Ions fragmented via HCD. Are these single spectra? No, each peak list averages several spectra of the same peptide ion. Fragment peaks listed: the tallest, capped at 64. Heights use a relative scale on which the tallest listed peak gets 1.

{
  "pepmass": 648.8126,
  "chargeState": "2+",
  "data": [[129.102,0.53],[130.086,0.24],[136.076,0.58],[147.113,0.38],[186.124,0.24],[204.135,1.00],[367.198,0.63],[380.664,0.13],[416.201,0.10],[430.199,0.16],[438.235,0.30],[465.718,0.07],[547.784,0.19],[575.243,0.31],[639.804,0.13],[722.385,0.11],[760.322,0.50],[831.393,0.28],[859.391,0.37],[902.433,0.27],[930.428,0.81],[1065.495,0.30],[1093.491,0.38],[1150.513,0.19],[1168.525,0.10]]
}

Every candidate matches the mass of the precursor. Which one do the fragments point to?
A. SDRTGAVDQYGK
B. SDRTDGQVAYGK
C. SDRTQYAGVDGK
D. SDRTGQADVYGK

SDRTDGQVAYGK, choice B. Count the b and y ions that match: 8 for A, 15 for B, 5 for C and 8 for D.

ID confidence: confident
Labelled peaks: y_2 (204.135) | b_9 (930.428) | y_3 (367.198) | immonium Y (136.076) | y_1-H2O (129.102) | b_7 (760.322) | y_1 (147.113) | b_10 (1093.491) | b_8 (859.391) | b_5 (575.243) | y_4 (438.235) | a_10 (1065.495) | a_8 (831.393) | a_9 (902.433) | y_2-H2O (186.124) | y_1-NH3 (130.086) | b_11 (1150.513) | y_10++ (547.784) | b_8++ (430.199) | precursor-H2O++ (639.804) | b_7++ (380.664) | y_7 (722.385) | b_9++ (465.718)